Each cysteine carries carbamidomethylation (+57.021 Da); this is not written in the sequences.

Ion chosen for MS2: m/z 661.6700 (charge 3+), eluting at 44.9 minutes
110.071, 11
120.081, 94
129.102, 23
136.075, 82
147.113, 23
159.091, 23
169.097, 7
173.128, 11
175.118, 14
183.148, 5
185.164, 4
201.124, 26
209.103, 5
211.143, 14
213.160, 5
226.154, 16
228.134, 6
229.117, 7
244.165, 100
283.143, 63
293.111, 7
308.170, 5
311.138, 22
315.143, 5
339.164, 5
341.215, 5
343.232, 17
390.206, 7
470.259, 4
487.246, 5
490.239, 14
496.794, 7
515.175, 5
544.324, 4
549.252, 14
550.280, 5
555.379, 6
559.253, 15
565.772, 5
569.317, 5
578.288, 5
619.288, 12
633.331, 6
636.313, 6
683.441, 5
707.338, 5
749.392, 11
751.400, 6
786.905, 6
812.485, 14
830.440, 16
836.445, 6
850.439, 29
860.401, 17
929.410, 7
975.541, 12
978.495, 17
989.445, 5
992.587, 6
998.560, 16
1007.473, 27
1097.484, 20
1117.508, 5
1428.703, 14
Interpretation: FYVAHNQFYEQVLVPK as its M+1 isotope
Confidence: 90%
Mods: none | Molecular formula: C96H136N22O24 | Matched intensity: 61% | Protein's organism: Homo sapiens
Matched peaks: imm. H (110.071); imm. F (120.081); y1-H2O (129.102); imm. Y (136.075); y1 (147.113); internal-VL-CO (185.164); internal-AH (209.103); internal-VL (213.160); y2-H2O (226.154); internal-QV (228.134); y2 (244.165); a2 (283.143); internal-YE (293.111); internal-VAH (308.170); b2 (311.138); internal-QVL (341.215); y3 (343.232); internal-EQVL (470.259); y5 (555.379); y6 (683.441); y12^2 (751.400); y13^2 (786.905); y7 (812.485); y14^2 (836.445); b7 (860.401); y8 (975.541); b8-H2O (989.445); b8 (1007.473)

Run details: Material from Homo sapiens was analysed. The peptides result from digestion with trypsin. Ions fragmented via HCD.